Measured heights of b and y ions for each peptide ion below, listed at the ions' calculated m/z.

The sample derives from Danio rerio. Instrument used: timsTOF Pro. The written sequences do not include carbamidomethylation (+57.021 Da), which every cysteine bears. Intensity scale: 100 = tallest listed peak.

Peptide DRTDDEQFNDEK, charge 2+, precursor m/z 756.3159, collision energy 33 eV
391.182	67	y3
488.210	45	b4
603.237	42	b5
732.279	92	b6
860.338	19	b7
1240.496	100	y10

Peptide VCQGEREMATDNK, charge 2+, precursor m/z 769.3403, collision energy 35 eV
260.106	89	b2
261.156	96	y2
376.183	28	y3
388.165	18	b3
477.230	76	y4
548.267	100	y5
679.308	78	y6
808.351	28	y7
859.373	30	b7
964.452	28	y8
990.413	12	b8
1061.450	53	b9
1150.516	27	y10
1162.498	14	b10
1277.525	27	b11
1391.568	28	b12

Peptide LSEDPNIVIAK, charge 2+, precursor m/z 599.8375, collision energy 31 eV
218.150	28	y2
330.166	4	b3
331.234	68	y3
430.302	48	y4
445.193	40	b4
543.386	28	y5
656.289	37	b6
657.429	47	y6
754.482	100	y7
769.373	19	b7
868.441	6	b8
869.509	29	y8
981.525	5	b9
998.552	49	y9
1052.562	23	b10
1085.584	25	y10

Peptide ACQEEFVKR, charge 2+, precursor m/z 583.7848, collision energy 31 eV
232.075	38	b2
303.214	29	y2
360.134	31	b3
402.282	10	y3
489.176	39	b4
549.351	48	y4
618.219	32	b5
678.393	100	y5
765.287	12	b6
807.436	22	y6
935.495	38	y7
992.451	11	b8

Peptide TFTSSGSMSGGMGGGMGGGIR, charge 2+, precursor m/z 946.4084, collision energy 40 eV
249.123	68	b2
345.224	33	y3
350.171	80	b3
402.246	33	y4
437.203	88	b4
459.267	100	y5
524.235	15	b5
581.257	14	b6
590.308	30	y6
647.329	45	y7
668.289	64	b7
704.351	36	y8
761.372	89	y9
799.329	58	b8
886.361	48	b9
892.413	64	y10
943.383	14	b10
949.434	56	y11
1000.404	68	b11
1006.456	42	y12
1093.488	94	y13
1131.445	53	b12
1224.528	20	y14
1311.560	17	y15

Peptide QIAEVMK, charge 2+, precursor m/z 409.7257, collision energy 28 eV
242.150	45	b2
278.153	100	y2
313.187	34	b3
377.222	64	y3
442.230	18	b4
506.264	31	y4
541.298	15	b5
577.301	39	y5
690.385	47	y6